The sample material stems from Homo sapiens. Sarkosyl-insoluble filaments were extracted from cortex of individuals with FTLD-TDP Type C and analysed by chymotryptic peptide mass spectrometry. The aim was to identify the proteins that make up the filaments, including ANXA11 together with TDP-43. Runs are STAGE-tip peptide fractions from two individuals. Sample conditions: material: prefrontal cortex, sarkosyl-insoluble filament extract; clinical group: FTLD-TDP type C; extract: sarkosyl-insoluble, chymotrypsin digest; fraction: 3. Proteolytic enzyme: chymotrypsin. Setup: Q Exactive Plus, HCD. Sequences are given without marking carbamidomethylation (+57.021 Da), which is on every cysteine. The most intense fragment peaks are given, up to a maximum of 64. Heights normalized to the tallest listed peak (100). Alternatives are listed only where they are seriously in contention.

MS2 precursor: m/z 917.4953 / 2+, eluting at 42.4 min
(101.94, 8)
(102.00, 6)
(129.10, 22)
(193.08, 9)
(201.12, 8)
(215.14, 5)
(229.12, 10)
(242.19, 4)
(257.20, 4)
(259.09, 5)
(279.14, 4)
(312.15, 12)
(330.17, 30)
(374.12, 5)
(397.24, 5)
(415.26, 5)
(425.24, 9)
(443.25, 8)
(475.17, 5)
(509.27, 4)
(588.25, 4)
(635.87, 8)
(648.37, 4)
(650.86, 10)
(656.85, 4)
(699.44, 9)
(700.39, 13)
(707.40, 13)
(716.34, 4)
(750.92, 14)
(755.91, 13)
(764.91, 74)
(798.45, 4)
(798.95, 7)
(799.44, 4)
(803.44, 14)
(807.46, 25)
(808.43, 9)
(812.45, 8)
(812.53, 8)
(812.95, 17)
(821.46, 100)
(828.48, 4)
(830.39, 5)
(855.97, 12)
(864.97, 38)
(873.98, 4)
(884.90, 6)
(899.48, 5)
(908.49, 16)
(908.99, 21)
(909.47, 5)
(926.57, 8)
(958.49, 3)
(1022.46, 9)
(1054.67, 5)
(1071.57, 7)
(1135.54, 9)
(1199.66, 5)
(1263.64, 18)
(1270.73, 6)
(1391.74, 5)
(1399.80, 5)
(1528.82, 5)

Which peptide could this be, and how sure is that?
LDTLKKLNKTDEEISS (firm, 99%)

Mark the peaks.
821.46 → b14(2+)
764.91 → b13(2+)
864.97 → b15(2+)
330.17 → b3
908.99 → parent-17(2+)
1263.64 → y11
812.95 → b14-17(2+)
908.49 → parent-18(2+)
803.44 → y14(2+)
700.39 → b12(2+)
755.91 → b13-18(2+)
312.15 → b3-18
855.97 → b15-18(2+)
229.12 → b2
1135.54 → y10
699.44 → b6
425.24 → b4-18
1022.46 → y9
193.08 → y2
201.12 → a2
812.45 → b14-18(2+)
635.87 → b11(2+)
443.25 → b4
812.53 → b7
926.57 → b8
1270.73 → b11
475.17 → int(TDEE)
415.26 → a4
1054.67 → b9
215.14 → int(TL)
1391.74 → y12
1528.82 → b13
374.12 → int(DEE)
259.09 → int(EE)
242.19 → int(LK)
257.20 → int(KK)